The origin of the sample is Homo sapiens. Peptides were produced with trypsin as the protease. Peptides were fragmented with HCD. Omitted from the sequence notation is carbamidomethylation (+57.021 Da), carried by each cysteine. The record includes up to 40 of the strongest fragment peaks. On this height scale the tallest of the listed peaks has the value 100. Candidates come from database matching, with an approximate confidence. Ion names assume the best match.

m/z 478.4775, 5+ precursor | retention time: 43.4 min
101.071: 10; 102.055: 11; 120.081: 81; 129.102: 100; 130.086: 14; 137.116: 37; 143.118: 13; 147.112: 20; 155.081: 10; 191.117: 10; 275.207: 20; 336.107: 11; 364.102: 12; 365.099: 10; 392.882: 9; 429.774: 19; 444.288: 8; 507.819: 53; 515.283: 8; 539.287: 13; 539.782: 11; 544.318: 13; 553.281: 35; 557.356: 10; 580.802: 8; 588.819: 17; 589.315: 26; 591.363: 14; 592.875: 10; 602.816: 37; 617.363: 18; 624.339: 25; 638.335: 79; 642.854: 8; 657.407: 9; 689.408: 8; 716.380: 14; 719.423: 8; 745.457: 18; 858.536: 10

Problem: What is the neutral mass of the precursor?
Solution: Result 2387.351 Da; calc: (m/z − 1.00728) × 5.

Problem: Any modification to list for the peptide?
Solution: No.

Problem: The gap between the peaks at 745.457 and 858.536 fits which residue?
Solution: The residue mass of leucine or isoleucine (L/I) is 113.084, which matches the gap of 113.079.

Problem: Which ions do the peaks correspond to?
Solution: imm(Q) (101.071), imm(E) (102.055), imm(F) (120.081), y1-H2O (129.102), y1-NH3 (130.086), y1 (147.112), a2 (191.117), y2 (275.207), y7++ (429.774), y9++ (507.819), b9++ (553.281), y10++ (557.356), b5 (589.315), y11++ (592.875), b10++ (602.816), y5 (617.363), b11++ (638.335), b13++ (716.380), y6 (745.457), y7 (858.536)

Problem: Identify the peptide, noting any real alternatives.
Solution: FAVRDMRQTVAVGVIKNVEKK (almost certain)

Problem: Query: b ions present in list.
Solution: b5, b9, b10, b11 and b13.